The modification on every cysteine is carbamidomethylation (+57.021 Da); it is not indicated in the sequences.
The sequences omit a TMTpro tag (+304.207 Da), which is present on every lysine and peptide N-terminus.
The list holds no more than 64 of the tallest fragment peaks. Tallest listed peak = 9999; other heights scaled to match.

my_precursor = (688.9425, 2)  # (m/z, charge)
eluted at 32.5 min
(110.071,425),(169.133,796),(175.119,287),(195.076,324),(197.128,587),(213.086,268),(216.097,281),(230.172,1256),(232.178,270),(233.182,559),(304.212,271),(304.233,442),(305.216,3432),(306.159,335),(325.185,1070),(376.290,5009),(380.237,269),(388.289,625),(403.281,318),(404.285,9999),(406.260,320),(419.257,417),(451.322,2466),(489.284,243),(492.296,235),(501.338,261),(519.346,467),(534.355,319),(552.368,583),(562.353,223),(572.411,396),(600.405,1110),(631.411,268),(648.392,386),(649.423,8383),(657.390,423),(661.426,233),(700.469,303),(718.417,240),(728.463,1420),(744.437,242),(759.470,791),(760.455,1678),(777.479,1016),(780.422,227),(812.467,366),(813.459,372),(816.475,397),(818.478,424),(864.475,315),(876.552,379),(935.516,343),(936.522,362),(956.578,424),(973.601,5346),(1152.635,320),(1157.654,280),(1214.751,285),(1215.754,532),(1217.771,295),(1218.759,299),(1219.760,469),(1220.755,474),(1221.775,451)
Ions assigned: 451.322 is y1, 552.368 is y2, 649.423 is y3, 777.479 is y4, 876.552 is y5, 973.601 is y6, 404.285 is b1, 501.338 is b2, 600.405 is b3, 728.463 is b4, 534.355 is y2-H2O, 631.411 is y3-H2O, 759.470 is y4-H2O, 760.455 is y4-NH3, 380.237 is y4-H2O++, 956.578 is y6-NH3, 376.290 is a1, 572.411 is a3, 700.469 is a4, 169.133 is internal-PV-CO, 197.128 is internal-PV, 325.185 is internal-PVQ, 305.216 is cleaved tag
Plausible peptides:
  VPVQPTK (99%)
Elemental formula: C51[13C]14H111N11[15N]4O16
Calculated monoisotopic mass: 1375.8684 Da
Precursor mass error: +1.5 ppm
Matched intensity: 75%
Bond coverage: 6 of 6
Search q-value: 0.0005
Protein: G2/mitotic-specific cyclin-B2 (CCNB2, O95067)
Species: Homo sapiens
Observed mass: 1375.870 Da
Residues the ladder does not order: none

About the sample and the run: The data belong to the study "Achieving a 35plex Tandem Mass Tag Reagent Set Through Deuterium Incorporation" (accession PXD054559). Organism: Homo sapiens. Experimental condition: material: cells. Proteins were subjected to digestion with trypsin. The experiment used HCD for fragmentation.